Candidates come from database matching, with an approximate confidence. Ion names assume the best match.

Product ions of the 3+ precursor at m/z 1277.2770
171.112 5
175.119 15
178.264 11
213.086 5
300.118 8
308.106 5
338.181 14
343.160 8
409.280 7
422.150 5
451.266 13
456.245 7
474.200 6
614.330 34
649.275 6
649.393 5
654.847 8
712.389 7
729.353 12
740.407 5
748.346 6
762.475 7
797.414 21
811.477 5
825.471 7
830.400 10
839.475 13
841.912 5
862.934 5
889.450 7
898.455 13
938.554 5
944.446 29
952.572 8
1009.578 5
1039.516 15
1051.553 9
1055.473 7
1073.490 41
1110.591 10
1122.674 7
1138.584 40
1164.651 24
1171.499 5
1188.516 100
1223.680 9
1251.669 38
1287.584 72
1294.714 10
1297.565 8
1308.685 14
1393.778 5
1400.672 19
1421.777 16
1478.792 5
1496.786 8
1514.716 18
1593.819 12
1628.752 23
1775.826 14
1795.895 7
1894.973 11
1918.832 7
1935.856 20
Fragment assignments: 175.119: y1 +R; 338.181: y2 +Y; 451.266: y3 +L; 614.330: y4 +Y; 729.353: y5 +D; 830.400: y6 +T; 944.446: y7 +N; 1073.490: y8 +E; 1188.516: y9 +D; 1287.584: y10 +V; 1400.672: y11 +L; 1514.716: y12 +N; 1628.752: y13 +N; 1775.826: y14 +F; 1935.856: y15 +C(+57.02); 300.118: b3 +SPD; 1039.516: b10; 1138.584: b11 +V; 1251.669: b12 +L; 1308.685: b13 +G; 654.847: b13²⁺; 1421.777: b14 +L; 1478.792: b15 +G; 1593.819: b16 +D; 797.414: b16²⁺; 862.934: b17²⁺ +M; 1795.895: b18 +A; 898.455: b18²⁺; 1894.973: b19 +V; 1055.473: y8-H2O; 1171.499: y9-NH3; 1918.832: y15-NH3; 889.450: b18-H2O²⁺; 1110.591: a11; 1223.680: a12; 1393.778: a14; 171.112: int(AV); 213.086: int(PD); 308.106: int(C(+57.02)F); 343.160: int(GLGD); 422.150: int(C(+57.02)FN)
First choice: SPDPTIRSNAVLGLGDMAVC(+57.02)FNNLVDENTDYLYR (prob. 0.99)
Molecular formula: C165H257N45O56S2
Theoretical neutral mass: 3828.8087 Da
Mass error: +0.1 ppm
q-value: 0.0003
From protein: Condensin complex subunit 1 (YCS4, Q06156)
Location: 988-1021
Species: Saccharomyces cerevisiae
Residues whose order the peaks leave open: S1-D3, P4-A10

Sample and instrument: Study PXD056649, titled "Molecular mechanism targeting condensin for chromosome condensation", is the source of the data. Derived from Saccharomyces cerevisiae. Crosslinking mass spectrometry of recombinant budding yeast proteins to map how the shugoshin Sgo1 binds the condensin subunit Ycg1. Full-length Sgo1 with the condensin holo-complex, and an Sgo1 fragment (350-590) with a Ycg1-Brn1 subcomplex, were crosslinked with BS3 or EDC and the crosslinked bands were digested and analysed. Proteins were proteolysed with trypsin. Tandem mass spectra were obtained on Orbitrap Fusion Lumos.